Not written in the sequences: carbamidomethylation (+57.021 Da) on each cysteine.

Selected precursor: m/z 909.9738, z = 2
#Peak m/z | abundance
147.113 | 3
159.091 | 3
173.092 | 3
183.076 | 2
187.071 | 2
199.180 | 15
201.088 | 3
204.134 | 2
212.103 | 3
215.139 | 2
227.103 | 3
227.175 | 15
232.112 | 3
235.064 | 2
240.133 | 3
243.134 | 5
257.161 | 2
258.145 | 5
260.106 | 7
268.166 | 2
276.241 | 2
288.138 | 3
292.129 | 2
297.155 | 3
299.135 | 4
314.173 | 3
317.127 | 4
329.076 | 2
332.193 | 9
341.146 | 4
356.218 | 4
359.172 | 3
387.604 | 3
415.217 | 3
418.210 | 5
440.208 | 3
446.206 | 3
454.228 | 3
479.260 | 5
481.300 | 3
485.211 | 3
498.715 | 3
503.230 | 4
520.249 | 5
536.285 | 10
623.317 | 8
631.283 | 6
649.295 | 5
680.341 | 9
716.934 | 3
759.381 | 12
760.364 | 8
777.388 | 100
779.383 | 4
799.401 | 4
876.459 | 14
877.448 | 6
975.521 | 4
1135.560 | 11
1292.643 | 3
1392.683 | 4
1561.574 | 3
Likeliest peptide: LLEATGVCVVPGSGFGQK 99%
Chemical formula: C80H131N21O25S
Theoretical neutral mass: 1817.9346 Da
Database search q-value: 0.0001
Source protein: Glutamate pyruvate transaminase (MMYC01_200025, A0A150ASR7)
Observed mass: 1817.933 Da
Identified fragments:
- 777.388: y8
- 199.180: a2
- 227.175: b2
- 876.459: y9
- 759.381: y8-H2O
- 1135.560: y11
- 536.285: y5
- 332.193: y3
- 680.341: y7
- 760.364: y8-NH3
- 623.317: y6
- 260.106: internal VC
- 243.134: internal LE
- 258.145: y2-NH3
- 479.260: y4
- 317.127: internal GVC
- 356.218: b3
- 1392.683: y14
- 975.521: y10
- 299.135: internal PGSG
- 314.173: internal LEA
- 147.113: y1
- 173.092: internal AT
- 359.172: internal VCV
- 446.206: internal PGSGF
- 415.217: internal LEAT
- 232.112: internal VC-CO
- 201.088: internal EA
- 215.139: internal LE-CO
- 257.161: y2-H2O
- 292.129: internal SGF
- 183.076: internal EA-H2O

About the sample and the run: Species of origin: Madurella mycetomatis. Experimental condition: strain: MM55; material: mycelia; treatment: iron limitation; time: 7 days; medium: iron-deplete yeast nitrogen base with glucose and glutamine, pH 6.5; extract: SDS lysate, FASP tryptic digest. Cleavage enzyme: trypsin. Fragmentation: HCD; instrument: Q Exactive.